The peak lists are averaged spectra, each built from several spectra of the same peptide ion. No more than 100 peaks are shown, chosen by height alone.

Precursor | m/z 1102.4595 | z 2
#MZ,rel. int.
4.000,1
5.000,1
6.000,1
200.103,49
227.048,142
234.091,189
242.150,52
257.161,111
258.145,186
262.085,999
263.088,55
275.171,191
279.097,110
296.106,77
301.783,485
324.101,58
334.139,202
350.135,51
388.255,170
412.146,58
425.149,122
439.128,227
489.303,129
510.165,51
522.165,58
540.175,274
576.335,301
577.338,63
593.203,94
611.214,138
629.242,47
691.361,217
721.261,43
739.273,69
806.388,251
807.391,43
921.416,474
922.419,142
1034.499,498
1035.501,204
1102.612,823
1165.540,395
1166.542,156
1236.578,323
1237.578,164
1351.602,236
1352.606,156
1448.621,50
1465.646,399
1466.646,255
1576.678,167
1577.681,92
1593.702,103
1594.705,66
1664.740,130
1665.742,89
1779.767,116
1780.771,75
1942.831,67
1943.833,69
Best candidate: TC(cam)YDAQNDAMLDDDSTLQK
Conf.: 99%
Modifications: carbamidomethylation on C2
Chemical formula: C88H138N24O38S2
Calculated monoisotopic mass: 2202.9045 Da
Intensity explained: 83%
Cleavages seen: 16 of 18
Protein: RecBCD enzyme subunit RecC (recC, P07648)
Position in protein: 1048-1066
Species: Escherichia coli
Explained peaks: 200.103 int(AQ) | 234.091 a2 | 242.150 int(LQ) | 257.161 y2-H2O | 258.145 y2-NH3 | 262.085 b2 | 263.088 b2 isotope | 275.171 y2 | 279.097 int(YD) | 296.106 int(C(cam)Y-CO) | 324.101 int(C(cam)Y) | 350.135 int(YDA) | 388.255 y3 | 425.149 b3 | 439.128 int(C(cam)YD) | 489.303 y4 | 510.165 int(C(cam)YDA) | 522.165 b4-H2O | 540.175 b4 | 576.335 y5 | 577.338 y5 isotope | 593.203 b5-H2O | 611.214 b5 | 691.361 y6 | 721.261 b6-H2O | 739.273 b6 | 806.388 y7 | 807.391 y7 isotope | 921.416 y8 | 922.419 y8 isotope | 1034.499 y9 | 1035.501 y9 isotope | 1165.540 y10 | 1166.542 y10 isotope | 1236.578 y11 | 1237.578 y11 isotope | 1351.602 y12 | 1352.606 y12 isotope | 1448.621 y13-NH3 | 1465.646 y13 | 1466.646 y13 isotope | 1576.678 y14-NH3 | 1577.681 y14-NH3 isotope | 1593.702 y14 | 1594.705 y14 isotope | 1664.740 y15 | 1665.742 y15 isotope | 1779.767 y16 | 1780.771 y16 isotope | 1942.831 y17 | 1943.833 y17 isotope

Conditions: Biological source: Escherichia coli. The peptide ions were fragmented by HCD.